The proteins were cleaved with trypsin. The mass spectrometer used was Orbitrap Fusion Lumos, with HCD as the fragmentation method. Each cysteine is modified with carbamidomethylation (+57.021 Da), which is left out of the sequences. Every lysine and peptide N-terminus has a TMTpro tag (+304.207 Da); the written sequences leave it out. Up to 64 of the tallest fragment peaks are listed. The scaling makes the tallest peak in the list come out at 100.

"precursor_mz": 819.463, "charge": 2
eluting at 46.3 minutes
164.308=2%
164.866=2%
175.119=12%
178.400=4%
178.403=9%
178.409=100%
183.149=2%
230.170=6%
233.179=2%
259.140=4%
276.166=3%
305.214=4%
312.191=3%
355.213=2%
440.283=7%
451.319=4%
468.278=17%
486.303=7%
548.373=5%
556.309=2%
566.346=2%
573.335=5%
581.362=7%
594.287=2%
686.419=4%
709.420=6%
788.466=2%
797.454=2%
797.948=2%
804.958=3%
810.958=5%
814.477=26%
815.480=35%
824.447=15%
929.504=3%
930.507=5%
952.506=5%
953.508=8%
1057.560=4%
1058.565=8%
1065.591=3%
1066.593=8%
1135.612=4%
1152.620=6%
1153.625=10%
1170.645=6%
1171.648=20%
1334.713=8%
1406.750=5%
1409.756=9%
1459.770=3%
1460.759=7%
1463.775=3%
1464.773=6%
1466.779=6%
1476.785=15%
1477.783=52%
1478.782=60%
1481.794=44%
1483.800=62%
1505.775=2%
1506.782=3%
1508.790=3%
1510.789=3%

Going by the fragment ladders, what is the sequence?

With m/z 819.463 and charge 2+, the precursor has a neutral mass of 1636.911 Da.

y series, C-terminal end first, starting from the mass of water plus a proton (19.018):
y1 175.119: +156.101 = R
y2 276.166: +101.047 = T
y4 486.303: +210.137 = tentatively L/I + P, order unknown
y5 573.335: +87.032 = S
y6 686.419: +113.084 = L/I
y7 814.477: +128.058 = Q
y8 929.504: +115.027 = D
y9 1057.560: +128.056 = Q
y10 1170.645: +113.085 = L/I
Gap from the last y ion to MH+: 467.27 = Y with the terminal +304.21

Beginning at a proton (1.007), read the b ions from the N-terminus:
b1 468.278: +467.271 = Y with the terminal +304.21
b2 581.362: +113.084 = L/I
b3 709.420: +128.058 = Q
b4 824.447: +115.027 = D
b5 952.506: +128.059 = Q
b6 1065.591: +113.085 = L/I
b7 1152.620: +87.029 = S

What the steps support is YLQDQLS(210.137 Da)TR; they leave the rest open. L stands for leucine or isoleucine, which have the same mass.

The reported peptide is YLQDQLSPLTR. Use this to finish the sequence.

The gap of 210.137 is PL, calculated 210.137.
The peptide's calculated mass is 1636.911 Da.

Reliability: 0.99
Marked peaks: 175.119 [y1]; 259.140 [y2-NH3]; 276.166 [y2]; 305.214 [tag ion]; 312.191 [internal PLT]; 440.283 [a1]; 468.278 [b1]; 486.303 [y4]; 556.309 [y5-NH3]; 573.335 [y5]; 581.362 [b2]; 686.419 [y6]; 709.420 [b3]; 797.454 [y7-NH3]; 814.477 [y7]; 824.447 [b4]; 929.504 [y8]; 952.506 [b5]; 1057.560 [y9]; 1065.591 [b6]; 1152.620 [b7]; 1153.625 [y10-NH3]; 1170.645 [y10]